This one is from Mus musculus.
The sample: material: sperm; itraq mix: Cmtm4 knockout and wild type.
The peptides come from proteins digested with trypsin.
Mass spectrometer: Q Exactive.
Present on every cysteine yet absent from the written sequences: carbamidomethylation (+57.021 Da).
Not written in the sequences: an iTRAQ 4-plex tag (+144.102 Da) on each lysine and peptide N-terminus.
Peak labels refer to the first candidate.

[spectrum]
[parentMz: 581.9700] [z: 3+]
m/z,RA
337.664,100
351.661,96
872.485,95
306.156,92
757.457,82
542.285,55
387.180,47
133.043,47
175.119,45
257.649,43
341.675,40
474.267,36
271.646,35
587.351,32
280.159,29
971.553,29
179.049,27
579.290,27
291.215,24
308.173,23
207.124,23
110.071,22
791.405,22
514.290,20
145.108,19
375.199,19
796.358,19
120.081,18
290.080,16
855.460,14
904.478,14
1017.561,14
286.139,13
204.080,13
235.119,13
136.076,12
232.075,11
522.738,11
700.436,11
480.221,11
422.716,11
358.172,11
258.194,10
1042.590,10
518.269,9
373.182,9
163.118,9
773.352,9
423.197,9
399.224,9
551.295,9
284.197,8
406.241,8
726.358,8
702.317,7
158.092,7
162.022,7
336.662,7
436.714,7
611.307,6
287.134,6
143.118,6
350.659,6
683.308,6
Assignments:
175.119  y1 +R
375.199  y3 +AE
474.267  y4 +V
587.351  y5 +L
700.436  y6 +L
757.457  y7 +G
872.485  y8 +N(deam)
971.553  y9 +V
1042.590  y10 +A
308.173  b1 +Y
542.285  b3 +PH
271.646  b3++
702.317  b4 +C
351.661  b4++
773.352  b5 +A
387.180  b5++
436.714  b6++ +V
522.738  b8++ +N(deam)G
158.092  y1-NH3
287.134  y2-NH3
358.172  y3-NH3
855.460  y8-NH3
514.290  a3
204.080  int. CA-CO
207.124  int. PH-CO
232.075  int. CA
235.119  int. PH
284.197  int. GLL
286.139  int. AVN(deam)
399.224  int. N(deam)GLL
110.071  immonium H
133.043  immonium C(cam)
136.076  immonium Y
145.108  whole tag
What it could be:
1. YPHCAVN(deam)GLLVAER, 99%
Modifications: deamidation on N7
Calculated mass: 1742.8896 Da
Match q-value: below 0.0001
Measured neutral mass: 1742.888 Da
Residues whose order the peaks leave open: P2-H3, A12-E13